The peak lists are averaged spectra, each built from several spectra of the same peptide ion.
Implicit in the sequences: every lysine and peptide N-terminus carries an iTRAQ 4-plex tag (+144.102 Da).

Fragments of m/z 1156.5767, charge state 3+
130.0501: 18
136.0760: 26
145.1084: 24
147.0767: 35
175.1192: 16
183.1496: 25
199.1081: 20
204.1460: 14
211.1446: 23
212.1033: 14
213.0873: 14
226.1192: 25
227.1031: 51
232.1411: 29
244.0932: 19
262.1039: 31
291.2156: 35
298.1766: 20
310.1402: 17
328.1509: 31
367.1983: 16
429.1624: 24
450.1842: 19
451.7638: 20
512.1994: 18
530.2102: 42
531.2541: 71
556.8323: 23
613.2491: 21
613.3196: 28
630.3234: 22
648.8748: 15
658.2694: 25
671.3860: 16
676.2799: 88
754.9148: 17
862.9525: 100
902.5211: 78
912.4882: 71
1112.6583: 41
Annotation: 147.0767 = y1, 262.1039 = y2, 450.1842 = y4, 676.2799 = y6, 232.1411 = b1, 531.2541 = b4, 630.3234 = b5, 902.5211 = b6, 451.7638 = b6²⁺, 1112.6583 = b8, 556.8323 = b8²⁺, 648.8748 = b10²⁺, 754.9148 = b12²⁺, 862.9525 = b14²⁺, 912.4882 = b15²⁺, 130.0501 = y1-NH3, 244.0932 = y2-H2O, 658.2694 = y6-H2O, 204.1460 = a1, 183.1496 = int. PL-CO, 199.1081 = int. PE-CO, 211.1446 = int. PL, 212.1033 = int. NP, 213.0873 = int. PD, 227.1031 = int. PE, 298.1766 = int. LPS, 310.1402 = int. PET-H2O, 328.1509 = int. PET, 429.1624 = int. PDTD, 530.2102 = int. PETSD, 613.2491 = int. PSPDTD, 613.3196 = int. PLSSVE, 671.3860 = int. PSDVK, 145.1084 = intact tag
First choice: SPSDVKPLPSPDTDVPLSSVEIENPETSDQ (90%)
Calculated mass: 3466.7083 Da
Explained intensity: 89%
Cleavages seen: 13 of 29
Stretches of unproven order: P2-D4, P7-L8, P9-S10, P11-D12, T13-D14, P16-N24, P25-E26, T27-S28

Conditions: The sample is from Plasmodium falciparum. Peptide fragmentation: HCD.